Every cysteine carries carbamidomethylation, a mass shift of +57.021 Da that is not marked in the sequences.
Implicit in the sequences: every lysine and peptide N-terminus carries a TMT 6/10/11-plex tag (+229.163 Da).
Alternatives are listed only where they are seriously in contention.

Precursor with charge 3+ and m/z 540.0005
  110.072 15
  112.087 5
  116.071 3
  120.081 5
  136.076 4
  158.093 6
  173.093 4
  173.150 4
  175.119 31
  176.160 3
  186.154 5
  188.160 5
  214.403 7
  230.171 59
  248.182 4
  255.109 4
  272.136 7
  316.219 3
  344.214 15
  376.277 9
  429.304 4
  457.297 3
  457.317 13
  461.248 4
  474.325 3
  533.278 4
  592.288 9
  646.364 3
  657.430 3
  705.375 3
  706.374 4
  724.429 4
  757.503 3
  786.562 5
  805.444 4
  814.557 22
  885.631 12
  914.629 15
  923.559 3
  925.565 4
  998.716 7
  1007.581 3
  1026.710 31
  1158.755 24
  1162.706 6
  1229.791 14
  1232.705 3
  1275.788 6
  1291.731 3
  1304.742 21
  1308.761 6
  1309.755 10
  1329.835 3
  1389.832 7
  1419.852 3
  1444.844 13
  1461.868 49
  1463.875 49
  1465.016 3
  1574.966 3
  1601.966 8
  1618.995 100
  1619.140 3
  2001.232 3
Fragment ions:
mz,ion
175.119,y1
461.248,y4
592.288,y5
705.375,y6
344.214,b1
457.297,b2
814.557,b3
457.317,b4²⁺
1026.710,b5
1329.835,b8
158.093,y1-NH3
272.136,y2-NH3
316.219,a1
429.304,a2
786.562,a3
998.716,a5
112.087,imm R-NH3
230.171,intact tag
Call: NIKVIMATNR
Confidence in the match: tentative, 50%
Also possible: NIKVLMATNR (tentative, 50%)
The sequence fits with Ile and with Leu.
Measured neutral mass: 1616.980 Da

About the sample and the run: Organism of origin: Homo sapiens. Experimental condition: strain: iPSC line with NKX2-1 GFP and SFTPC tdTomato reporters; material: iPSC-derived alveolar epithelial type 2 cells; genotype: doxycycline-inducible KRAS G12D in AAVS1; extract: whole proteome; tmt mix: doxycycline vs vehicle. The peptides result from digestion with trypsin. Instrument of acquisition: Q Exactive HF-X. Fragment m/z values are singly charged equivalents where a charge could be assigned, and as recorded otherwise.